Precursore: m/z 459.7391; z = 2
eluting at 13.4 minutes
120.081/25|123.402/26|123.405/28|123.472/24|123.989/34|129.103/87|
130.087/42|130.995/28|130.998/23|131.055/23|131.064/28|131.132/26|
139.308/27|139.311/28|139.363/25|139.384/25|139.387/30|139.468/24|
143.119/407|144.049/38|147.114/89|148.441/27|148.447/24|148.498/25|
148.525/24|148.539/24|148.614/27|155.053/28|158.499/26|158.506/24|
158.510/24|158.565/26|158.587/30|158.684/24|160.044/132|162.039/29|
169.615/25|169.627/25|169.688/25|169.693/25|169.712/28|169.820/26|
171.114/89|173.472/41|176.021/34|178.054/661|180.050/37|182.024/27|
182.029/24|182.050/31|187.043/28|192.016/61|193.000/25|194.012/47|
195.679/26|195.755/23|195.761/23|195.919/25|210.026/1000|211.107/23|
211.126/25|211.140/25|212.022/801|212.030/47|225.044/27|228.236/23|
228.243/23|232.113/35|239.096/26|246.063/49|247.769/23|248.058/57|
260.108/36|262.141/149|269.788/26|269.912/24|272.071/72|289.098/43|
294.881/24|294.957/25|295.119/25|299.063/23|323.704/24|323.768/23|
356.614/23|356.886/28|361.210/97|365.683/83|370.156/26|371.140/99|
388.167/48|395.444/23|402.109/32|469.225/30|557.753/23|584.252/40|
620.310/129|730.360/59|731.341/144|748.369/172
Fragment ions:
y1-H2O 129.103
y1-NH3 130.087
a2 143.119
y1 147.114
b2 171.114
y2 262.141
y3 361.210
y6-H2O(2+) 365.683
internal VQC(+57.02) 388.167
y5 620.310
y6-H2O 730.360
y6-NH3 731.341
y6 748.369
Proposed peptide: AVQC(+57.02)VVDK
Estimated confidence: very strong, 98%
Competing matches: none found
Modified residues: carbamidomethylation on C4 | Calculated mass: 917.4641 Da | Mass error: -0.4 ppm | Share of listed intensity explained: 24% | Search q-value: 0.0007 | Precursor neutral mass: 917.464 Da

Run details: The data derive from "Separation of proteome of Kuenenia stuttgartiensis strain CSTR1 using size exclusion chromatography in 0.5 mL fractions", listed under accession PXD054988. The sample was prepared from Candidatus Kuenenia stuttgartensis. Sample conditions: run type: fraction series; strain: CSTR1; material: cell extract; extract: size exclusion fraction F18 (0.5 mL); fraction: F18. Enzyme: trypsin. Fragmentation was carried out by HCD, with Orbitrap Fusion as the instrument.